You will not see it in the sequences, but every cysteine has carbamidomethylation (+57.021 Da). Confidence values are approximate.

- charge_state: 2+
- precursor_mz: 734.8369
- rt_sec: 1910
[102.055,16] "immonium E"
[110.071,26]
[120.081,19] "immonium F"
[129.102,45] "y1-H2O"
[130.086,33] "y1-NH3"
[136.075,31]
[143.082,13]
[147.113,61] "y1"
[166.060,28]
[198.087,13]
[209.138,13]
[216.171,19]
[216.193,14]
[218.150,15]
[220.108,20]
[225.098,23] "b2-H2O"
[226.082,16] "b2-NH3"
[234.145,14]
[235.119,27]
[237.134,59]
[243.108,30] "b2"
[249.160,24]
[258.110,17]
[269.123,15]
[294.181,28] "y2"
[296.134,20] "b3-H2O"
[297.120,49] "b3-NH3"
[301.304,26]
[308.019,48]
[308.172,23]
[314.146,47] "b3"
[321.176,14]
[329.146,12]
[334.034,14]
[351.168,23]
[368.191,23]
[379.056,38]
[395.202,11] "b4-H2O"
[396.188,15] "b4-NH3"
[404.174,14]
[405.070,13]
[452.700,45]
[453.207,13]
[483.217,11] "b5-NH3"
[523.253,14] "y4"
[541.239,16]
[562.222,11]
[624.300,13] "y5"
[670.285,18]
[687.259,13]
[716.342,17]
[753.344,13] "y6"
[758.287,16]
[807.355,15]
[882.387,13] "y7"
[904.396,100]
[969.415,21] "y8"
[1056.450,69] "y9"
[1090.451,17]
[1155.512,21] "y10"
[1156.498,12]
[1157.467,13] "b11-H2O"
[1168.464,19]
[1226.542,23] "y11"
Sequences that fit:
* QNAVSSEETNDFK | probable
Mods: none
Calculated monoisotopic mass: 1467.6478 Da
Precursor mass error: +7.8 ppm
Bond coverage: 10 of 12
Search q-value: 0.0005
Neutral mass: 1467.659 Da
Order not shown by the fragments: Q1-N2, N10-D11

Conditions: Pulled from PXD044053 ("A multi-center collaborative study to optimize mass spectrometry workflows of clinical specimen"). Organism of origin: Homo sapiens. Digestion protease: trypsin. How were the ions fragmented? By HCD.